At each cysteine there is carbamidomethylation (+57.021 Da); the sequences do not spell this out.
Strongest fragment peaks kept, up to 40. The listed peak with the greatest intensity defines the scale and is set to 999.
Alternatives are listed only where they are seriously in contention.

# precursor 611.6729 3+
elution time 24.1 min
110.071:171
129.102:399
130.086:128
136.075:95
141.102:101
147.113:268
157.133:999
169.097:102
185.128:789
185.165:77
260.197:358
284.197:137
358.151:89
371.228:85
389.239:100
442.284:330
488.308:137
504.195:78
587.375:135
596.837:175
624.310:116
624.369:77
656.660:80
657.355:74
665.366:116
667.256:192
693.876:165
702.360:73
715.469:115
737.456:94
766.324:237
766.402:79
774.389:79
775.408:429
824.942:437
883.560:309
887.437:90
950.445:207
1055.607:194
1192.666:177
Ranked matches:
* ALVYGHHGDPAKVVELK [0.99]
Modifications: none; Calculated mass: 1831.9945 Da; Intensity explained: 85%; Cleavages seen: 13 of 16; Source protein: Enoyl-[acyl-carrier-protein] reductase, mitochondrial (MECR, Q9BV79); Protein positions: 45-61; Observed mass: 1831.997 Da
Fragment assignments:
110.071:171 "immonium H"
129.102:399 "y1-H2O"
130.086:128 "y1-NH3"
136.075:95 "immonium Y"
141.102:101 "internal PA-CO"
147.113:268 "y1"
157.133:999 "a2"
169.097:102 "internal PA"
185.128:789 "b2"
185.165:77 "?"
260.197:358 "y2"
284.197:137 "b3"
358.151:89 "internal YGH"
371.228:85 "y3-H2O"
389.239:100 "y3"
442.284:330 "y8 2+"
488.308:137 "y4"
504.195:78 "?"
587.375:135 "y5"
596.837:175 "y11 2+"
624.310:116 "?"
624.369:77 "internal PAKVVE"
656.660:80 "?"
657.355:74 "?"
665.366:116 "y12 2+"
667.256:192 "?"
693.876:165 "y13 2+"
702.360:73 "?"
715.469:115 "y6"
737.456:94 "?"
766.324:237 "?"
766.402:79 "y14-H2O 2+"
774.389:79 "?"
775.408:429 "y14 2+"
824.942:437 "y15 2+"
883.560:309 "y8"
887.437:90 "?"
950.445:207 "b9"
1055.607:194 "y10"
1192.666:177 "y11"

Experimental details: Material from Homo sapiens was analysed. Recorded for this sample: material: right atrium biopsy; clinical group: mitral valve regurgitation; fraction: 8. The peptides result from digestion with trypsin. The peptide ions were fragmented by HCD; the mass spectrometer was Q Exactive.